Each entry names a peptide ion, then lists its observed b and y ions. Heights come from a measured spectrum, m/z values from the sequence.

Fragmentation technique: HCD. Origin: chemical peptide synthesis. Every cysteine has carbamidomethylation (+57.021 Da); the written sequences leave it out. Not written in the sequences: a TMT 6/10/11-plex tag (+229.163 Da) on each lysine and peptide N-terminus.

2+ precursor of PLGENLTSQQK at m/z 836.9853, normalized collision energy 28
376.276 999 y1
440.307 666 b2
497.328 166 b3
504.334 333 y2
626.371 333 b4
632.393 166 y3
719.425 333 y4
740.414 500 b5
820.473 666 y5
853.498 166 b6
933.557 166 y6
954.546 166 b7
1047.600 333 y7
1233.664 333 y9
1297.695 166 b10

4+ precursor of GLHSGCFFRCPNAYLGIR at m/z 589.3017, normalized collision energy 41
175.119 377 y1
269.171 255 b3 2+
287.192 344 b1
288.203 67 y2
312.687 111 b4 2+
341.198 89 b5 2+
345.224 200 y3
400.276 999 b2
407.217 100 y10 3+
421.213 100 b6 2+
458.309 255 y4
494.747 44 b7 2+
537.335 133 b3
554.933 44 b12 3+
610.322 22 y10 2+
621.372 155 y5
624.367 22 b4
646.332 44 b9 2+
681.388 33 b5
683.856 89 y11 2+
692.409 111 y6
757.390 78 y12 2+
806.452 67 y7
831.895 89 b12 2+
837.406 67 y13 2+
865.916 111 y14 2+
867.414 67 b13 2+
903.505 133 y8
909.432 122 y15 2+
1063.535 55 y9

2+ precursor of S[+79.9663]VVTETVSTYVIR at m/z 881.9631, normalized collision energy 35
175.119 999 y1
288.203 110 y2
387.271 80 y3
397.169 649 b1
550.335 100 y4
595.305 380 b3
738.414 230 y6
825.396 70 b5
837.483 170 y7
938.531 360 y8
1067.573 230 y9
1168.621 470 y10
1267.689 380 y11
1366.758 230 y12

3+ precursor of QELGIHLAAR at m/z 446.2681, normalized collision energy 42
175.119 549 y1
246.156 80 y2
284.172 250 y5 2+
317.193 519 y3
358.229 430 b1
369.224 20 y7 2+
430.277 849 y4
454.264 30 b6 2+
487.271 869 b2
567.336 290 y5
600.355 340 b3
657.377 999 b4
680.420 20 y6
737.442 80 y7
770.461 160 b5
850.526 20 y8
979.568 20 y9

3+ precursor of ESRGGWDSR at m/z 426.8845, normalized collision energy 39
175.119 240 y1
262.151 999 y2
301.677 50 b3 2+
330.187 10 b4 2+
358.698 20 b5 2+
359.213 80 b1
377.178 90 y3
446.245 40 b2
451.738 30 b6 2+
460.720 90 y8 2+
509.251 629 b7 2+
552.767 40 b8 2+
563.257 50 y4
620.279 40 y5
677.300 110 y6